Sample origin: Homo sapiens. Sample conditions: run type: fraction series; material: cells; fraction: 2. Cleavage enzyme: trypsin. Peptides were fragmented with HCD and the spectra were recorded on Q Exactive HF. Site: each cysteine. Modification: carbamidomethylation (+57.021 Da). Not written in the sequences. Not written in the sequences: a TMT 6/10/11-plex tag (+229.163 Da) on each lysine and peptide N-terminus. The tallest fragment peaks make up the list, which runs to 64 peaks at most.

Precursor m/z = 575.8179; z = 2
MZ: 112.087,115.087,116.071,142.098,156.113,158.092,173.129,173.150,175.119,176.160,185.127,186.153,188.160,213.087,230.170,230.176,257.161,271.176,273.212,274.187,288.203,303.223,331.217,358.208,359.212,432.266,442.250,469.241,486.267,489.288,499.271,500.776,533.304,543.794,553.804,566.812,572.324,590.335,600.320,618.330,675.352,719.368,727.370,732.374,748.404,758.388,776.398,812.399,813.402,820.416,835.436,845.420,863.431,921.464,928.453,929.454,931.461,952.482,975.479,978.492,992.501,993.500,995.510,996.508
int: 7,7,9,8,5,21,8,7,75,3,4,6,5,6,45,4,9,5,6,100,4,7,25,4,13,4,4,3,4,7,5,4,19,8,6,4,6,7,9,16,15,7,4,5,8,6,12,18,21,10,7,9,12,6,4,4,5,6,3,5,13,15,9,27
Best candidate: TTGEGTSLR [confident]
Modifications: only the fixed ones | Molecular formula: C44[13C]4H84N13[15N]O18 | Mass error: +1.7 ppm | Explained intensity: 47% | Bonds covered: 8 of 8 | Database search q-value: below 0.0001 | Order taken from the database: none
Peak labels: y1 = 175.12 | y2 = 288.20 | y5 = 533.30 | y7 = 719.37 | y8 = 820.42 | b1 = 331.22 | b2 = 432.27 | b3 = 489.29 | b4 = 618.33 | b5 = 675.35 | b6 = 776.40 | b7 = 863.43 | y1-NH3 = 158.09 | y2-NH3 = 271.18 | y3-NH3 = 358.21 | b4-H2O = 600.32 | b6-H2O = 758.39 | b7-H2O = 845.42 | a1 = 303.22 | a4 = 590.34 | a6 = 748.40 | a7 = 835.44 | prec-H2O++ = 566.81 | immonium R-NH3 = 112.09 | whole tag = 230.17